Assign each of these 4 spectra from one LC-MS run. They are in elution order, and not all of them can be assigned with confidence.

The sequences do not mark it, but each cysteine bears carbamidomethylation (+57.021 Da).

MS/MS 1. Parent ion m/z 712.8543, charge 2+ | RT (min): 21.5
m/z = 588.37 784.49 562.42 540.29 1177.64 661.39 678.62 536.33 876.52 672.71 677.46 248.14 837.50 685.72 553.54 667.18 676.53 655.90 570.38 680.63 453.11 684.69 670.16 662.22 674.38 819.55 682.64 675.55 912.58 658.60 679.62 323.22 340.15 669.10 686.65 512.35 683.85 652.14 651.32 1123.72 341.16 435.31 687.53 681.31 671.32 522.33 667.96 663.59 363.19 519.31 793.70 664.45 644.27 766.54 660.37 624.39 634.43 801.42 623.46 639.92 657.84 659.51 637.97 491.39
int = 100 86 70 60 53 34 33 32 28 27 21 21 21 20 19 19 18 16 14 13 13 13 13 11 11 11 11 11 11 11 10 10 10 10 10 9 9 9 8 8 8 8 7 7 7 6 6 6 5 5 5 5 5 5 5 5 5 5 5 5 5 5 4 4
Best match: [Formyl]-TGDPNKPVPQDTK
Confidence: 65%
Other candidates: T[Formyl]GDPNKPVPQDTK (confidence 10%)
Peak assignments (best match): 248.14 = y2; 363.19 = y3; 491.39 = y4; 553.54 = y10-H2O(2+); 562.42 = y10(2+); 570.38 = y5-H2O; 588.37 = y5; 623.46 = b6-H2O; 624.39 = b6-NH3; 766.54 = y7-H2O; 784.49 = y7; 819.55 = b8-H2O; 837.50 = b8; 912.58 = y8; 1123.72 = y10; 1177.64 = b11

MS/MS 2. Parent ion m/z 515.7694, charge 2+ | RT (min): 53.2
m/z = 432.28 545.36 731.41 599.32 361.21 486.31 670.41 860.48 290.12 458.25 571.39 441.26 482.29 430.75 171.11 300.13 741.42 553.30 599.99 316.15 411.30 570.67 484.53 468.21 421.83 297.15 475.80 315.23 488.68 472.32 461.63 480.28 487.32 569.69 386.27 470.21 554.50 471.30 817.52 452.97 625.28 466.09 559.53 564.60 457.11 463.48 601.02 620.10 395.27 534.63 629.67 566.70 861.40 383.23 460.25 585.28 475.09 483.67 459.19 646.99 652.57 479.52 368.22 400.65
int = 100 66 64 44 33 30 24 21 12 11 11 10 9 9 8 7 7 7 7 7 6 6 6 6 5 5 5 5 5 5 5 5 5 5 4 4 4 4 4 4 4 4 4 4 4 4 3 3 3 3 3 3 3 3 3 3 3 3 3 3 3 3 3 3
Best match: GLEWIAAS[Formyl]R
Confidence: 90%
Peak assignments: 171.11 = b2; 290.12 = y2; 300.13 = b3; 361.21 = y3; 430.75 = y7(2+); 432.28 = y4; 458.25 = a4; 468.21 = b4-H2O; 486.31 = b4; 545.36 = y5; 571.39 = a5; 599.32 = b5; 670.41 = b6; 731.41 = y6; 741.42 = b7; 860.48 = y7; 861.40 = y7+i

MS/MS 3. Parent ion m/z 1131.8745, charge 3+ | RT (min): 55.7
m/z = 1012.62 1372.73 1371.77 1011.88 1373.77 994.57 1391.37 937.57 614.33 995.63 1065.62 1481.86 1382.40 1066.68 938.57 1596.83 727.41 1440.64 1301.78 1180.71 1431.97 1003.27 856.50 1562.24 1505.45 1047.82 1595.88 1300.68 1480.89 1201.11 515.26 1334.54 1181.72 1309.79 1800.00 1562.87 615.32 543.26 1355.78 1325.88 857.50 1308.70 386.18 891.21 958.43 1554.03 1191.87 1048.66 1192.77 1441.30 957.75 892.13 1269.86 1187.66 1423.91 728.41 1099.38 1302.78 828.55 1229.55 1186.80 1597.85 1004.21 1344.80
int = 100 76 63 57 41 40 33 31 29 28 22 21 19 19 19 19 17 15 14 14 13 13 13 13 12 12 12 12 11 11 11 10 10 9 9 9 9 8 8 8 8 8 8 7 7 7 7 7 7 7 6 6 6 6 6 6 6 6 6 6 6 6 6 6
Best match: RPAISPAYSNENAPGSWN[Deamidated]GDQDAGPLLVENPR
Confidence: 75%
Other candidates: RPAISPAYSN[Deamidated]ENAPGSWNGDQDAGPLLVENPR (confidence 5%); RPAISPAYSNEN[Deamidated]APGSWNGDQDAGPLLVENPR (confidence 5%)
Peak assignments (best match): 386.18 = y3; 515.26 = y4; 614.33 = y5; 615.32 = y5+i; 727.41 = y6; 728.41 = y6+i; 828.55 = a8; 856.50 = b8; 857.50 = b8+i; 937.57 = y8; 938.57 = y8+i; 957.75 = b18(2+); 994.57 = y9; 995.63 = y9+i; 1011.88 = y19(2+); 1047.82 = y20(2+); 1065.62 = y10; 1180.71 = y11; 1181.72 = y11+i; 1186.80 = b11; 1269.86 = y24(2+); 1300.68 = b12; 1308.70 = y12; 1334.54 = b26(2+); 1371.77 = b13; 1423.91 = y13; 1480.89 = y14; 1595.88 = y15

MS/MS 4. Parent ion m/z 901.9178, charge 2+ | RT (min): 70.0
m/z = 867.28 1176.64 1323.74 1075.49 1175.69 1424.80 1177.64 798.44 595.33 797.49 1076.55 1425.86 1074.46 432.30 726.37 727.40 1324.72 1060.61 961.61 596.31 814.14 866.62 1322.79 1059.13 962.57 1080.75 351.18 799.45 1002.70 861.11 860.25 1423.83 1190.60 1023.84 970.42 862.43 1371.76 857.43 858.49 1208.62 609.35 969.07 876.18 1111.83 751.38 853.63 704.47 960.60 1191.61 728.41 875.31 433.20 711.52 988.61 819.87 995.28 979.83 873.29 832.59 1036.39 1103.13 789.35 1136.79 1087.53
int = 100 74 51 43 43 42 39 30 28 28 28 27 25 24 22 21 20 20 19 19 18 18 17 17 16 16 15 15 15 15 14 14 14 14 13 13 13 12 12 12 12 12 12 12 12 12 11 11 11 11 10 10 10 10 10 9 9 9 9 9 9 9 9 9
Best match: ASGYTFTNYAMYWVK at M+1
Confidence: 85%
Other candidates: ASGYTFTN[Deamidated]YAMYWVK (confidence 15%)
Peak assignments (best match): 351.18 = a4; 432.30 = y3; 595.33 = y4; 609.35 = b6-H2O; 726.37 = y5; 797.49 = y6; 960.60 = y7; 1074.46 = y8; 1175.69 = y9; 1190.60 = b11-NH3; 1191.61 = b11-NH3+i; 1322.79 = y10; 1423.83 = y11

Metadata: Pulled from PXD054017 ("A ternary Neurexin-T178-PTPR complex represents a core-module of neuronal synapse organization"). Species listed for the study: Mus musculus and Rattus norvegicus. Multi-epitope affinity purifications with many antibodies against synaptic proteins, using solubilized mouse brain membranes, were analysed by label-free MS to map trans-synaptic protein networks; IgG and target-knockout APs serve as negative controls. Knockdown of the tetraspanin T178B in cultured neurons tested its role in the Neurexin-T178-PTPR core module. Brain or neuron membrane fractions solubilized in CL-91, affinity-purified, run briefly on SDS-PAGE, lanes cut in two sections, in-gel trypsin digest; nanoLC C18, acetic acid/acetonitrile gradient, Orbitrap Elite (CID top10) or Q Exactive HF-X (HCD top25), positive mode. Recorded for this sample: material: brain membrane fraction; treatment: affinity purification with anti-NLGN3; method: Orbitrap Elite, CID top10. The proteins had been digested by trypsin. MS2 fragmentation method: CID. Fragment tolerance: 0.5 m/z.